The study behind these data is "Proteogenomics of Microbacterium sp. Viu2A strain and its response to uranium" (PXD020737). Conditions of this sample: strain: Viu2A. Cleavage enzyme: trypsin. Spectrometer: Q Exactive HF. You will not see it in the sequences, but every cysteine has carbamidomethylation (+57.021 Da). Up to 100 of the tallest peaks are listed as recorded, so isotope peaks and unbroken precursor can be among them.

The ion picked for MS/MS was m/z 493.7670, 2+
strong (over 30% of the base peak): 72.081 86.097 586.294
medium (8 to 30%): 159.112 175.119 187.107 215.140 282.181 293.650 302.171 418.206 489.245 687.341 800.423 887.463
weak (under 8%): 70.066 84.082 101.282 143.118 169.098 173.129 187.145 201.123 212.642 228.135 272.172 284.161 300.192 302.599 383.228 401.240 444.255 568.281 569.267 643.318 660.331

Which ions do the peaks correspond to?
175.119 y1; 418.206 y4; 489.245 y5; 586.294 y6; 293.650 y6++; 687.341 y7; 800.423 y8; 887.463 y9; 187.107 b2; 300.192 b3; 401.240 b4; 568.281 y6-H2O; 569.267 y6-NH3; 169.098 b2-H2O; 282.181 b3-H2O; 383.228 b4-H2O; 159.112 a2; 173.129 SL-CO internal; 187.145 LT-CO internal; 201.123 SL internal; 215.140 LT internal; 284.161 SLT-H2O internal; 302.171 SLT internal; 70.066 imm P; 72.081 imm V; 86.097 imm L/I

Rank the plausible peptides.
VSLTPAGADR
Match confidence: very high